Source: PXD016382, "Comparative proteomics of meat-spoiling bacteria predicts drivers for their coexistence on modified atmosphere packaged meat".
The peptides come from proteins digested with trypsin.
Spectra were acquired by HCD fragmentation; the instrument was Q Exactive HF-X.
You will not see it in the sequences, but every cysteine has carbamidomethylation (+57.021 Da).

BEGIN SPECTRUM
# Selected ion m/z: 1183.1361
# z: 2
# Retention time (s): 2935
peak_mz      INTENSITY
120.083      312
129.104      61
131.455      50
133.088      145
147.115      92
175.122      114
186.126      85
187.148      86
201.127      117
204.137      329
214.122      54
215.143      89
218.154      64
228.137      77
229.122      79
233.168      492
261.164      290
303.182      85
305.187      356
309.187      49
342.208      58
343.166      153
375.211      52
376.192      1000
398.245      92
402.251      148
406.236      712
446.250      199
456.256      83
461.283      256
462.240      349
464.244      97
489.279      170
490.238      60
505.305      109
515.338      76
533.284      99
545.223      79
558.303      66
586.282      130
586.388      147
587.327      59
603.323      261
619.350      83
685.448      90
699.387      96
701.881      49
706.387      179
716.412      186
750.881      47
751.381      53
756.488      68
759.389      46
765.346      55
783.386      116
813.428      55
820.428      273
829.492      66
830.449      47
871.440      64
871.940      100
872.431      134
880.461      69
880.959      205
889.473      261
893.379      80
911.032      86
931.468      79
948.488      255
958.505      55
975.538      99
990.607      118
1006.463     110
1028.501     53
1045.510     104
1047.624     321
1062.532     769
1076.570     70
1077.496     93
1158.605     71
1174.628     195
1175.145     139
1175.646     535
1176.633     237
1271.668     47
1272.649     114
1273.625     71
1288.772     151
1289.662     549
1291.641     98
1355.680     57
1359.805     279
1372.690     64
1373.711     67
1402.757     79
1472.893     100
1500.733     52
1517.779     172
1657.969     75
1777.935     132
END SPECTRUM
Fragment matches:
y1 +R	175.12
y2 +Q	303.18
y3 +V	402.25
y4 +I	515.34
y6 +VA	685.45
y7 +A	756.49
y9 +PH	990.61
y10 +G	1047.62
y12 +IQ	1288.77
y13 +A	1359.81
y14 +I	1472.89
y16 +GQ	1657.97
y16^2	829.49
y17^2 +Y	911.03
y18^2 +E	975.54
y20^2 +SD	1076.57
b2 +NV	214.12
b5 +SDE	545.22
b8 +YGQ	893.38
b9 +I	1006.46
b10 +A	1077.50
a2	186.13
p-NH3^2	1174.63
Likeliest peptide: NVSDEYGQIAIQGPHAVAIVQR
Posterior probability: 0.99
Runners-up: none
Modifications: none | Formula: C103H165N31O33 | Calculated monoisotopic mass: 2364.2186 Da | Share of listed intensity explained: 17% | Bond coverage: 15 of 21 | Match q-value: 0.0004 | Species: Brochothrix thermosphacta | Order taken from the database: N1-V2, S3-D4, G7-Q8, I11-Q12, P14-H15, V17-A18